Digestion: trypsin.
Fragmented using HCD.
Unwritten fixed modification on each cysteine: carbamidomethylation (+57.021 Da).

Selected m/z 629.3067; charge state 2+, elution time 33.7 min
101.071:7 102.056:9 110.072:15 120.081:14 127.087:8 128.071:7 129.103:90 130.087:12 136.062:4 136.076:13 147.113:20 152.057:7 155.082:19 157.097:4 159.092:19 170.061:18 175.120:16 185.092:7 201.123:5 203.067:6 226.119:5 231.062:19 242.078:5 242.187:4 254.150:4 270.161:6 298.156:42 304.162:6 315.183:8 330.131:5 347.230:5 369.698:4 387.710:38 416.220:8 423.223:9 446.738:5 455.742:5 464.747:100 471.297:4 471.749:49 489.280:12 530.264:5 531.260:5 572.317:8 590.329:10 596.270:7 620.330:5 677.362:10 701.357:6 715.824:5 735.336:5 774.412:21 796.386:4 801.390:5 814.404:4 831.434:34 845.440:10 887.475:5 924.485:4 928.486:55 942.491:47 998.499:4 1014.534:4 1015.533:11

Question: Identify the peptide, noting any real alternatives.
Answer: DDVPGPSTGGSLR (firm)

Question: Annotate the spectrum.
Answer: {"175.120": "y(1)", "203.067": "a(2)", "231.062": "b(2)", "254.150": "int VPG", "330.131": "b(3)", "387.710": "y(8)++", "416.220": "y(9)++", "455.742": "y(10)-H2O++", "464.747": "y(10)++", "489.280": "y(5)", "572.317": "y(6)-H2O", "590.329": "y(6)", "677.362": "y(7)", "774.412": "y(8)", "814.404": "y(9)-NH3", "831.434": "y(9)", "928.486": "y(10)"}
Probably co-isolated: WKPPQGTDSIK (2+, m/z 628.84): y(1) 147.113, b(2) 315.183, y(3) 347.230, y(6) 620.330, y(8) 845.440, y(9) 942.491